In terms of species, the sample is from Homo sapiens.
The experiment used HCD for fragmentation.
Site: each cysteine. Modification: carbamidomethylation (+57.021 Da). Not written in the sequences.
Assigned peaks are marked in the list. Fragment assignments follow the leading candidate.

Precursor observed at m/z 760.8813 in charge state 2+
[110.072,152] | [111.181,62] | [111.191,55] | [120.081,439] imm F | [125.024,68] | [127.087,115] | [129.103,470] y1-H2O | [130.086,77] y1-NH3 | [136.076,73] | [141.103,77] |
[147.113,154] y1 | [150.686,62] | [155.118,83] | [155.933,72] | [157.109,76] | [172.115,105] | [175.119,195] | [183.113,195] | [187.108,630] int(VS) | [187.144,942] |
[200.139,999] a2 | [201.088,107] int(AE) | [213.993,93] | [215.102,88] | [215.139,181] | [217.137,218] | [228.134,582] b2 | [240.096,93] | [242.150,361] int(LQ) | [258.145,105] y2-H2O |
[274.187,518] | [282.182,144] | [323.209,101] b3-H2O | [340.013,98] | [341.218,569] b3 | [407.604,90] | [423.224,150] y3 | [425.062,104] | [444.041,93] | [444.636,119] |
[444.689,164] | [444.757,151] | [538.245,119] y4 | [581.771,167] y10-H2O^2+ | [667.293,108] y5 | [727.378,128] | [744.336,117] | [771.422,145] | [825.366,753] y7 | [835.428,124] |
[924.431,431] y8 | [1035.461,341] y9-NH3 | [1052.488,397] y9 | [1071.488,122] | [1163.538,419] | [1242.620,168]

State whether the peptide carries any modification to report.
No, nothing to report.

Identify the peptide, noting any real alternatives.
1. NLLQQVSAEDFEK - 0.99

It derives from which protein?
Dedicator of cytokinesis protein 8 (DOCK8, Q8NF50), residues 212 to 224.

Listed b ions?
b2 and b3.

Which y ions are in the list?
y1, y3, y4, y5, y7, y8 and y9.